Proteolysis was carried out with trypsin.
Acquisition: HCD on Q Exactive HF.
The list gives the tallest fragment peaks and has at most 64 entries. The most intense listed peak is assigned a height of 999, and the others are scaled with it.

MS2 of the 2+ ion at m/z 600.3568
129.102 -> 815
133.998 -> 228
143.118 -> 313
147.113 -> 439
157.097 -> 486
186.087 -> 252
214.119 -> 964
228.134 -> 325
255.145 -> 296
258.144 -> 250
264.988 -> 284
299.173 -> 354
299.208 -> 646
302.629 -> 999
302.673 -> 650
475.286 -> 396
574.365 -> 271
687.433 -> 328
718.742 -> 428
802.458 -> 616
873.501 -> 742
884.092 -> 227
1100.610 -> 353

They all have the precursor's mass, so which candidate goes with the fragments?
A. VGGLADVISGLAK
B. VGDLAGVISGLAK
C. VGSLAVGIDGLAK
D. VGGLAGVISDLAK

It's A: VGGLADVISGLAK. Match counts for b and y ions: 8 for A, 5 for B, 3 for C and 6 for D.

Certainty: 99%
Annotation:
m/z 129.10: a2
m/z 147.11: y1
m/z 157.10: b2
m/z 214.12: b3
m/z 228.13: internal-GGL
m/z 258.14: internal-ISG
m/z 299.17: internal-GGLA
m/z 475.29: y5
m/z 687.43: y7
m/z 802.46: y8
m/z 873.50: y9
m/z 1100.61: y12